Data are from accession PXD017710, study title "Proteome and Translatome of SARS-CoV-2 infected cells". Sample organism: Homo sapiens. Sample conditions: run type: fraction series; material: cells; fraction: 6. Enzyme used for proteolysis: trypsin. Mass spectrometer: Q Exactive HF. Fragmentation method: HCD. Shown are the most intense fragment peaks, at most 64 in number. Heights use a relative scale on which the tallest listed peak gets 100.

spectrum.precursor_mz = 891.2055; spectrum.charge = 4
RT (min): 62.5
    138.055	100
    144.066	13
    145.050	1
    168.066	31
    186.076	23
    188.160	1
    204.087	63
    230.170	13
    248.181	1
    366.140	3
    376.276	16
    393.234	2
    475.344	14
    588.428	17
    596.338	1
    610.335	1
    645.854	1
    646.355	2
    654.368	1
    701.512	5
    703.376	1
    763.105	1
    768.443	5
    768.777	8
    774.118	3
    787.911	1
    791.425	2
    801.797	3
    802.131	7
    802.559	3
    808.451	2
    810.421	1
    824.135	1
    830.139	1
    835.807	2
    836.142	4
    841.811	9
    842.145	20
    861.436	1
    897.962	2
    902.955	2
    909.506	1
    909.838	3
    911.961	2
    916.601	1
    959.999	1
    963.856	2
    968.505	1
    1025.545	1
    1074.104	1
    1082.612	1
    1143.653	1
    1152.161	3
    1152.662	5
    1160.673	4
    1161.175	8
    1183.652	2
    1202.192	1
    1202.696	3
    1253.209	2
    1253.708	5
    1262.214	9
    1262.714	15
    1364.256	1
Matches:
1. [TMT6plex]-YTGTRPSNLANNTILVK[TMT6plex], glycosylated (about 1241 Da of glycan, composition uncertain), good
Precursor neutral mass: 3560.793 Da
Interpreted peaks: 138.055 is oxonium HexNAc fragment, 204.087 is oxonium HexNAc, 168.066 is oxonium HexNAc-2H2O, 186.076 is oxonium HexNAc-H2O, 842.145 is Y1 3+ M+1, 588.428 is y3, 376.276 is y1, 1262.714 is Y1 2+ M+1, 475.344 is y2, 230.170 is tag ion, 144.066 is oxonium HexNAc fragment, 1262.214 is Y1 2+, 841.811 is Y1 3+, 1161.175 is Y0 2+ M+1, 701.512 is y4, 1160.673 is Y0 2+, 909.838 is Y2 3+ M+1, 774.118 is Y0 3+, 366.140 is oxonium HexHexNAc, 802.559 is y5, 393.234 is b1, 791.425 is b5-NH3, 646.355 is b10 2+ M+1, 808.451 is b5, 916.601 is y6, 909.506 is Y2 3+, 645.854 is b10 2+, 810.421 is b13 2+, 610.335 is b9 2+